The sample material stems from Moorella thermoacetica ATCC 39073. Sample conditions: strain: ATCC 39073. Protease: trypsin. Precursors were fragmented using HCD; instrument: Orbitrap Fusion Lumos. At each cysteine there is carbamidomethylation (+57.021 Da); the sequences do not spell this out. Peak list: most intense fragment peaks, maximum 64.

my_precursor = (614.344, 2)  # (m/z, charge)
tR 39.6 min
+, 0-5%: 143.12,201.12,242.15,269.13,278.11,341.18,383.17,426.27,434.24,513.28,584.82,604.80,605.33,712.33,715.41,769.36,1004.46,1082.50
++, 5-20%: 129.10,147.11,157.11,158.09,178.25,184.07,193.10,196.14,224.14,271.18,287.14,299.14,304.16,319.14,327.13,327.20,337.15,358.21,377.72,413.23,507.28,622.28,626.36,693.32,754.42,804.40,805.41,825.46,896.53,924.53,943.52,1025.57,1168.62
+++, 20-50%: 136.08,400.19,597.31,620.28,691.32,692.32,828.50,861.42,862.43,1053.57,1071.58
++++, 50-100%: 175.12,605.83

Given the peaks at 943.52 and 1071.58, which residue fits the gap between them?
Delta = 128.06; match: glutamine (Q) (residue mass 128.06).

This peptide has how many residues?
Number of residues: 10.

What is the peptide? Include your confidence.
RQDLLQAVER - 99%

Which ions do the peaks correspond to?
605.83 [precursor-NH3(2+)]; 175.12 [y1]; 828.50 [y7]; 1053.57 [b9]; 400.19 [b3]; 1071.58 [y9]; 825.46 [b7]; 924.53 [b8]; 1025.57 [a9]; 157.11 [y1-H2O]; 943.52 [y8]; 754.42 [b6]; 358.21 [y6(2+)]; 626.36 [b5]; 287.14 [y2-NH3]; 158.09 [y1-NH3]; 413.23 [b7(2+)]; 896.53 [a8]; 377.72 [b6(2+)]; 304.16 [y2]; 715.41 [y6]; 605.33 [precursor-H2O(2+)]; 383.17 [b3-NH3]; 513.28 [b4]; 426.27 [int(LLQA)]; 242.15 [int(LQ)]
Likely interfering peptide: GSGYGLAGMQER, 2+, precursor 613.29. Ions: 620.28 [y5]; 691.32 [y6]; 804.40 [y7]; 861.42 [y8]